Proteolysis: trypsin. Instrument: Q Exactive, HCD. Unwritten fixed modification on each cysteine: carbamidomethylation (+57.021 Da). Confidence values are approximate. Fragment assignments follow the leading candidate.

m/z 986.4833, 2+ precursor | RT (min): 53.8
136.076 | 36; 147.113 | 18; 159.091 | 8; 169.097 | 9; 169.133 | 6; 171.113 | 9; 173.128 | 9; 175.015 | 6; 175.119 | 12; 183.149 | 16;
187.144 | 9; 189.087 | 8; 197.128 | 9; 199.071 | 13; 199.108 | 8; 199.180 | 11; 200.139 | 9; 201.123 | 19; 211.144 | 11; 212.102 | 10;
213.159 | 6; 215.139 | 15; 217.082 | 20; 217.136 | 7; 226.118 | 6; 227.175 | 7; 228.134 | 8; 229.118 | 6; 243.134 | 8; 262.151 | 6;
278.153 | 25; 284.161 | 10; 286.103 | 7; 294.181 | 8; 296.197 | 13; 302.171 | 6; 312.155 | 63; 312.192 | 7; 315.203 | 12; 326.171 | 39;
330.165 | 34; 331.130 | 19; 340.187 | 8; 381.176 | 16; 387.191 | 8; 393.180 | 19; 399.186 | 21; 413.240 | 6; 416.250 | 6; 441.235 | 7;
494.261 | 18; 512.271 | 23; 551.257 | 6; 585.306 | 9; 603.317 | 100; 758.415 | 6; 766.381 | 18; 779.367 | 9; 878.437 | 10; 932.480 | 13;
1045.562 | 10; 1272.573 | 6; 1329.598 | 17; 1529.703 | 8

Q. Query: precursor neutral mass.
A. Evaluating 2 × (m/z − 1.00728) gives 1970.952 Da.

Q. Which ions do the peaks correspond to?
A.
ion	m/z
y1 +K	147.113
y2 +M	278.153
y3 +D	393.180
y5 +PL	603.317
y6 +Y	766.381
y10	1272.573
y11 +G	1329.598
y13 +SI	1529.703
y15^2 +IL	878.437
b2 +DT	217.082
b3 +I	330.165
y5-18	585.306
b2-18	199.071
b3-18	312.155
b5-18	512.271
a2	189.087
a3	302.171
int(IG)	171.113
int(LS-28)	173.128
int(PL-28)	183.149
int(TI-28)	187.144
int(TI-18)	197.128
int(IL-28)	199.180
int(LS)	201.123
int(PL)	211.144
int(TI)	215.139
int(IL)	227.175
int(LD)	229.118
int(PLD)	326.171
imm Y	136.076

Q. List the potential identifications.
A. DTILSIGFQCAYPLDMK (prob. 99%)

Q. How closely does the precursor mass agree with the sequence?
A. Using the theoretical m/z of 986.4814, one obtains an error of +2.0 ppm.

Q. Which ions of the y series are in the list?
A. y1, y2, y3, y5, y6, y10, y11, y13 and y15.

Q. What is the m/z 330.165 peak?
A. m/z 330.165 is b3: the first 3 residues (DTI), charge 1+.

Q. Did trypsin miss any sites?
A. Missed sites: 0.